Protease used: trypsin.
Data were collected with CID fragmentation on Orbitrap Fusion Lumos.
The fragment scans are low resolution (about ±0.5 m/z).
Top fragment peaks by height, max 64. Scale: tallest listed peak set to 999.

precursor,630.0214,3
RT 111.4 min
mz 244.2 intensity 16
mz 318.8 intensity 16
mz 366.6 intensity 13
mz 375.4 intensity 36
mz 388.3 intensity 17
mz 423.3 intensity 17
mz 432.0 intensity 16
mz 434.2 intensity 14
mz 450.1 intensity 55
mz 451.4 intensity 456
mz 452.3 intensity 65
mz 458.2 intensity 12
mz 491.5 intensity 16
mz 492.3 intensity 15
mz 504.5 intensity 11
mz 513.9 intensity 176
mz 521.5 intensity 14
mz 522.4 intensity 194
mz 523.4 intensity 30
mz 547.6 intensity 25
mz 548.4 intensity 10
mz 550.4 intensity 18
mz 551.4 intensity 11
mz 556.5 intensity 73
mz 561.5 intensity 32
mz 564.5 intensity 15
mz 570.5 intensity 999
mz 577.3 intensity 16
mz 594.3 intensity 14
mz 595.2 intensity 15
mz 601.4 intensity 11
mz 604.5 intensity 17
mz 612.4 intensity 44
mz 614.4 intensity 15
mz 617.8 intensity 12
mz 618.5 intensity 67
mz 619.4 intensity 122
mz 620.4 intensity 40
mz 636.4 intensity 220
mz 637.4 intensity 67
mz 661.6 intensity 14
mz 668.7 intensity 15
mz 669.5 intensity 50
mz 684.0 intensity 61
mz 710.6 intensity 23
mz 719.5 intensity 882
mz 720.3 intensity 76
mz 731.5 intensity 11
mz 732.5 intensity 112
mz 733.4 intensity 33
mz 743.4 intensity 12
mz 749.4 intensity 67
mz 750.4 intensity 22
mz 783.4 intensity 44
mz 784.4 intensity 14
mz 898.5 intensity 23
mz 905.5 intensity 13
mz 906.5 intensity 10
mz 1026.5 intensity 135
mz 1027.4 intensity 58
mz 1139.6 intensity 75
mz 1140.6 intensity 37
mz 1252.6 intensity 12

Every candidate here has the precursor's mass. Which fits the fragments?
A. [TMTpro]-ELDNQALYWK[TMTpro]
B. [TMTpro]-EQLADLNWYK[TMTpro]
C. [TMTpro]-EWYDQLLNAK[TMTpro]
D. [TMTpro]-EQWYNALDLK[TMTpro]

Option C.

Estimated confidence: 99%
Assignments:
375.4: y4++
451.4: y1
452.3: y1 M+1
513.9: b5++
522.4: y2
523.4: y2 M+1
561.5: b6-H2O++
570.5: b6++
619.4: y3-NH3
620.4: b2
636.4: y3
637.4: y3 M+1
684.0: b8++
710.6: b9-H2O++
719.5: b9++
732.5: y4-NH3
733.4: y4-NH3 M+1
749.4: y4
750.4: y4 M+1
783.4: b3
784.4: b3 M+1
898.5: b4
1026.5: b5
1027.4: b5 M+1
1139.6: b6
1140.6: b6 M+1
1252.6: b7